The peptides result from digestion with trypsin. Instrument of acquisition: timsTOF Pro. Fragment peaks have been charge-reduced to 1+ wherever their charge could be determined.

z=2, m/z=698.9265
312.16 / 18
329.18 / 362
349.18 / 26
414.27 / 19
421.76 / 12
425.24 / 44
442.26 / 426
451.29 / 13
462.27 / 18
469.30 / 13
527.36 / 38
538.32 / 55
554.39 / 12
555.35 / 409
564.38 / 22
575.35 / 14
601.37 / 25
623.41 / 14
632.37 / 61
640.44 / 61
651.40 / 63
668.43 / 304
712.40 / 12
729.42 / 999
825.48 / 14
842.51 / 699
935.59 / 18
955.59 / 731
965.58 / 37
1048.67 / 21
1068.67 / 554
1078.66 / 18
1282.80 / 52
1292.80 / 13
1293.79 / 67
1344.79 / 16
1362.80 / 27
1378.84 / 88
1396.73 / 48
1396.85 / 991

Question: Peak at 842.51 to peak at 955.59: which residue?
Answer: The spacing comes out at 113.08. That corresponds to leucine or isoleucine (L/I), residue mass 113.08.

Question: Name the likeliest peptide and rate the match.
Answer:
1. NK(hib)LILPGLISSR, 90%

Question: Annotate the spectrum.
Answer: 729.42 is y7, 1396.85 is p, 955.59 is y9, 842.51 is y8, 1068.67 is y10, 442.26 is b3, 555.35 is b4, 329.18 is b2, 668.43 is b5, 651.40 is b5-NH3, 640.44 is a5, 632.37 is y6, 538.32 is b4-NH3, 1282.80 is y11, 425.24 is b3-NH3, 527.36 is a4, 349.18 is y3, 1048.67 is b9, 414.27 is a3, 935.59 is b8, 462.27 is y4, 312.16 is b2-NH3, 575.35 is y5, 825.48 is y8-NH3, 712.40 is y7-NH3, 554.39 is int K(hib)LIL, 421.76 is y8^2

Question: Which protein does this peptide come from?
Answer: Selenium-binding protein 2 (Selenbp2, Q63836), residues 92 to 103 (other genes whose proteins hold it: 1).

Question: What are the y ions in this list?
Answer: y3, y4, y5, y6, y7, y8, y9, y10 and y11.

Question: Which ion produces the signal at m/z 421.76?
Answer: m/z 421.76 is due to y8^2, that is, the last 8 residues (LPGLISSR), charge 2+.

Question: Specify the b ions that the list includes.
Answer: b2, b3, b4, b5, b8 and b9.